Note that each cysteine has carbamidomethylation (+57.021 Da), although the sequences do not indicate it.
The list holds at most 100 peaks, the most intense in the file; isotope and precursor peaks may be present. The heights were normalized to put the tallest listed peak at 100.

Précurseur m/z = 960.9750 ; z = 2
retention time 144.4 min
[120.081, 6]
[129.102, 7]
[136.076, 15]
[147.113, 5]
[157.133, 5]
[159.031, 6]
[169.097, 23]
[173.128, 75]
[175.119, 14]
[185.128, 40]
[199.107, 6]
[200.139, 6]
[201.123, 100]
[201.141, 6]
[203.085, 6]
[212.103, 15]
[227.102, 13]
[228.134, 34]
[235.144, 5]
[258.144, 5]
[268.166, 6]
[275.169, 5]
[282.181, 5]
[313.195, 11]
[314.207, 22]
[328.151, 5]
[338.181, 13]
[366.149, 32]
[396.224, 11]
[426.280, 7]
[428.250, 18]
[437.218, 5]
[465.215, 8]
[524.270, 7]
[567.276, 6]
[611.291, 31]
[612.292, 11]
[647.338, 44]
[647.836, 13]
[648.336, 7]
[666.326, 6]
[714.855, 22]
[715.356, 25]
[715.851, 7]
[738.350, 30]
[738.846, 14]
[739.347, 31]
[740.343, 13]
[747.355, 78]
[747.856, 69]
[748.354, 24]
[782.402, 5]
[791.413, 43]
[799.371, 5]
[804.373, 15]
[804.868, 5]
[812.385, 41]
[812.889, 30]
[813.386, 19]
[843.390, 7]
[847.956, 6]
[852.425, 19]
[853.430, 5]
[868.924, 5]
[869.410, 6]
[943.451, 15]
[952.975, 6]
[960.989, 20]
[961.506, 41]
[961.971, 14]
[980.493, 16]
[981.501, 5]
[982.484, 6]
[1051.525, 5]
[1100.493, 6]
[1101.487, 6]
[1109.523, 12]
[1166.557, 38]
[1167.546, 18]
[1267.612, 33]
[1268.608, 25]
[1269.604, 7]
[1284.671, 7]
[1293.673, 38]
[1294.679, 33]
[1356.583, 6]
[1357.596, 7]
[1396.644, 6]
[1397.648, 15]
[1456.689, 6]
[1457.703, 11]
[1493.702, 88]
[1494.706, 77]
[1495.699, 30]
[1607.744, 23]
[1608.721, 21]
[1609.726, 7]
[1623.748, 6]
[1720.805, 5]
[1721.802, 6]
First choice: TVINPETGEQIQSWYR (0.99)
Monoisotopic mass: 1919.9377 Da | Bonds covered: 13 of 15
Fragment ions:
136.076 → imm(Y)
173.128 → a2+
175.119 → y1+
199.107 → internal-PE-CO
200.139 → internal-IN-CO
201.123 → b2+
212.103 → internal-NP
227.102 → internal-PE
228.134 → internal-IN
314.207 → b3+
328.151 → internal-PET
338.181 → y2+
428.250 → b4+
611.291 → y4+
612.292 → y4+ 13C
738.350 → y12-H2O++
738.846 → y12-H2O++ 13C
739.347 → y5+
747.355 → y12++
747.856 → y12++ 13C
748.354 → y12++ 13C2
804.373 → y13++
804.868 → y13++ 13C
852.425 → y6+
853.430 → y6+ 13C
980.493 → y7+
981.501 → y7+ 13C
1109.523 → y8+
1166.557 → y9+
1267.612 → y10+
1268.608 → y10+ 13C
1269.604 → y10+ 13C2
1396.644 → y11+
1493.702 → y12+
1494.706 → y12+ 13C
1495.699 → y12+ 13C2
1607.744 → y13+
1720.805 → y14+
1721.802 → y14+ 13C

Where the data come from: Organism: Homo sapiens. Fragmentation | HCD.